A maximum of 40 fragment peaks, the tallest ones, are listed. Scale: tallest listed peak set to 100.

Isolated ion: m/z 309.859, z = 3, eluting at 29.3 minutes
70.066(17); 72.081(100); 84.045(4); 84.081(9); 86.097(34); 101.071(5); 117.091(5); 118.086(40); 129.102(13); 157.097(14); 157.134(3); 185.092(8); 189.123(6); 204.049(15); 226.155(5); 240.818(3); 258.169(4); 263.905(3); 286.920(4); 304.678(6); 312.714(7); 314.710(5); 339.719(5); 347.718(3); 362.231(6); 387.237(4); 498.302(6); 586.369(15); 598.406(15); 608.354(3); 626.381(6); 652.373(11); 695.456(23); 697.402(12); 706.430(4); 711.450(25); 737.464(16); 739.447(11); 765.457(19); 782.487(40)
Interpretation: SPKGKQLAV (almost certain, 99%)
Modifications: none | Elemental formula: C41H74N12O12 | Calculated monoisotopic mass: 926.5549 Da | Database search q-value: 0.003 | Protein: Nuclear pore complex protein Nup214 (NUP214, P35658) | Residues: 201-209 | Taxon: Homo sapiens | Order not fixed by the main ion series: S1-P2, G4-K5, Q6-L7
Peak labels: 72.08 -> imm. V | 118.09 -> y1 | 86.10 -> imm. L/I | 711.45 -> a7 | 70.07 -> imm. P | 157.10 -> b3(2+) | 739.45 -> b7 | 84.08 -> imm. K-NH3 | 185.09 -> b2 | 304.68 -> b6-H2O(2+) | 498.30 -> b5 | 189.12 -> y2 | 226.16 -> internal PK | 101.07 -> imm. Q | 84.05 -> imm. Q-NH3 | 608.35 -> b6-H2O

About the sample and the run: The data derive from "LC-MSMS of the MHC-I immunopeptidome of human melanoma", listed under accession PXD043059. Species: Homo sapiens. Recorded for this sample: extract: MHC class I immunoprecipitated peptides. There was no protease digestion in this experiment. Run on orbitrap.